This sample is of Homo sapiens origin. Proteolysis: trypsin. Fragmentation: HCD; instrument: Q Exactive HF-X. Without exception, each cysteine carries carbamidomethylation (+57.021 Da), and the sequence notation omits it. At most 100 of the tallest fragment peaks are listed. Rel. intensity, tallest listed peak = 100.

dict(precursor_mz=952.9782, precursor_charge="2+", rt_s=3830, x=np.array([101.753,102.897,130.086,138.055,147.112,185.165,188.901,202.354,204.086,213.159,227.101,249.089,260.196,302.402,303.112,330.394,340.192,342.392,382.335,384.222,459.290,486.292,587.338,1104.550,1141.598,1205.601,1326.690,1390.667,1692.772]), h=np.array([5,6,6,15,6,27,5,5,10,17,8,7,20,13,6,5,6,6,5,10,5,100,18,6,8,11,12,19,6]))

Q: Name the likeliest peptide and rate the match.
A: VIGNMGQTM[Oxidation]EQLTPELK - 0.99

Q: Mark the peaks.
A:
y1-NH3	130.086
y1	147.112
a2	185.165
b2	213.159
int. PE	227.101
int. TM[Oxidation]	249.089
y2	260.196
int. GNM	303.112
b4	384.222
y4	486.292
y5	587.338
y9	1104.550
y10-CH4SO	1141.598
y10	1205.601
y12-CH4SO	1326.690
y12	1390.667
y15	1692.772

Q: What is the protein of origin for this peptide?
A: Apolipoprotein B-100 (APOB, P04114), residues 491 to 507.

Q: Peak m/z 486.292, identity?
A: m/z 486.292 is labelled y4, which refers to the last 4 residues (PELK), charge 1+.